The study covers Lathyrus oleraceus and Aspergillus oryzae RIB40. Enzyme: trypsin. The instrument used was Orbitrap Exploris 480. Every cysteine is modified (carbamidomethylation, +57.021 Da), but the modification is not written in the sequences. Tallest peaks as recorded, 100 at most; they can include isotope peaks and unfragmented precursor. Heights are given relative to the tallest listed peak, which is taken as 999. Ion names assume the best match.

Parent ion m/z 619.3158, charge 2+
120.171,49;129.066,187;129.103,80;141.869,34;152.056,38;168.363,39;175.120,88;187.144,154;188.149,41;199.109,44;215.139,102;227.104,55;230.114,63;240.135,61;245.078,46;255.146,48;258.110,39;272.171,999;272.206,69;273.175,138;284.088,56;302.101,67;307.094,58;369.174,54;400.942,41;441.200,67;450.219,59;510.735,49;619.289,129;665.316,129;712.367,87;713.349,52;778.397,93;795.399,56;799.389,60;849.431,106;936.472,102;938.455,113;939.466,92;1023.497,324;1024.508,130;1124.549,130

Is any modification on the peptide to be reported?
No, none.

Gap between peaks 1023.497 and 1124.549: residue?
Gap: 101.052 | Match: threonine (T) | Residue mass: 101.048

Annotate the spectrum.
{"450.219": "y4", "665.316": "y6", "778.397": "y7", "849.431": "y8", "936.472": "y9", "1023.497": "y10", "1124.549": "y11", "215.139": "b2", "129.103": "y1-H2O", "187.144": "a2", "188.149": "a2 isotope", "1024.508": "y10 isotope"}

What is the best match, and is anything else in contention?
ITSSALSQSESK
Match probability: 0.99